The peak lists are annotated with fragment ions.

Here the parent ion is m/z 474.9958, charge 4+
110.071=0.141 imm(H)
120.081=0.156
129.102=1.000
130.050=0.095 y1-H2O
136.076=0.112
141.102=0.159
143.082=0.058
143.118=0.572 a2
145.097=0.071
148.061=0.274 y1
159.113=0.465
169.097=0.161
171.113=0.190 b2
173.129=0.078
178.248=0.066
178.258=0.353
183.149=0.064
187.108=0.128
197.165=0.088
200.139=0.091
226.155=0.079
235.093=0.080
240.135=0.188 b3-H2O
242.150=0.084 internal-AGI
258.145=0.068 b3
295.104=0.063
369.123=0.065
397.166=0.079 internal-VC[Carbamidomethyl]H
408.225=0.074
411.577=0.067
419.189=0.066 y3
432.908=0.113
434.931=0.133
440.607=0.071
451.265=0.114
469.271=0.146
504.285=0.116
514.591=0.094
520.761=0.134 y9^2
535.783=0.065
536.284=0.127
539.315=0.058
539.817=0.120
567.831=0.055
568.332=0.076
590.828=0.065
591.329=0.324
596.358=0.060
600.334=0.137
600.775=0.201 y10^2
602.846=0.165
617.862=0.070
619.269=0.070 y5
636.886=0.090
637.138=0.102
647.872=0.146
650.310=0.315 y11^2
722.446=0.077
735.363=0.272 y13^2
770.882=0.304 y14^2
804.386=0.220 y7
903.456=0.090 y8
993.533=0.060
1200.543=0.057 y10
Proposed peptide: GLSVAGIVC[Carbamidomethyl]HVGKAEDRE
Certainty: 0.99
Modified residues: carbamidomethylation on C9
Molecular formula: C79H133N25O27S
Intensity explained: 36%
Cleavages seen: 12 of 17
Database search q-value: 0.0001
Protein's organism: Homo sapiens
Precursor neutral mass: 1895.954 Da
Stretches of unproven order: G1-L2, G6-I7, G12-K13, A14-E15, D16-R17

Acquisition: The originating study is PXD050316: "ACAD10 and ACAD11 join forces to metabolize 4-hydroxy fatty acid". Derived from Homo sapiens. The sample: material: cell lysate affinity pull-down; extract: anti-HA pull-down. Cleaved with Glu-C. The fragmentation method was HCD, and the measurements were made on Orbitrap Fusion Lumos.